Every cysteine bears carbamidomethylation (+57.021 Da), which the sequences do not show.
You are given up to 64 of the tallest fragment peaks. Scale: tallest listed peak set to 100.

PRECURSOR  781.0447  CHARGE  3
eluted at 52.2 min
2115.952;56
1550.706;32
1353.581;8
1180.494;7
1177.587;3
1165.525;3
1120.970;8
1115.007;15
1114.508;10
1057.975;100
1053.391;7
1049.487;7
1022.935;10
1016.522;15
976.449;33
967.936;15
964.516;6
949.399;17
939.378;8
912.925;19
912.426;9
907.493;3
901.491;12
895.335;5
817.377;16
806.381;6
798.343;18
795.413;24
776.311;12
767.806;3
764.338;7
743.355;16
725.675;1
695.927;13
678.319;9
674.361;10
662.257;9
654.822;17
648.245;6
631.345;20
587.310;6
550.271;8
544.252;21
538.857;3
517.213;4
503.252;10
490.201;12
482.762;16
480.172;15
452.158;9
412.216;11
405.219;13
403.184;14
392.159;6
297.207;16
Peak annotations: int(YQC) (452.158) | y9++ (482.762) | y5 (503.252) | int(CLNE) (517.213) | y6 (631.345) | b5 (678.319) | y19+++ (743.355) | y8 (907.493) | y16++ (912.426) | y16++ 13C (912.925) | y9 (964.516) | y17-NH3++ (967.936) | y17++ (976.449) | y18-NH3++ (1049.487) | y18++ (1057.975) | y19++ (1114.508) | y19++ 13C (1115.007) | b9 (1165.525) | y14 (1550.706)
Sequence: IIYQCLNEMPDGLYKSPDGK (confident)
Modifications: only the fixed ones
Formula: C103H161N25O33S2
Mass error: -0.3 ppm
Cleavages seen: 11 of 19
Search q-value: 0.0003
From protein: NADH dehydrogenase subunit 7 (CHLRE_09g405850v5, Q6V9A8)
Position in protein: 347-366
Precursor neutral mass: 2340.112 Da
Order not fixed by the main ion series: N7-M9, P10-D11, L13-Y14, S16-K20

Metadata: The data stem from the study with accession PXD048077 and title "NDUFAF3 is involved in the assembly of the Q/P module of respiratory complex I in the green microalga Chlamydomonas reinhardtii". In terms of species, the sample is from Chlamydomonas reinhardtii. Sample conditions: material: purified mitochondria; extract: immunoprecipitation eluate. Protein digestion was performed with trypsin. Note that the instrument was Q Exactive.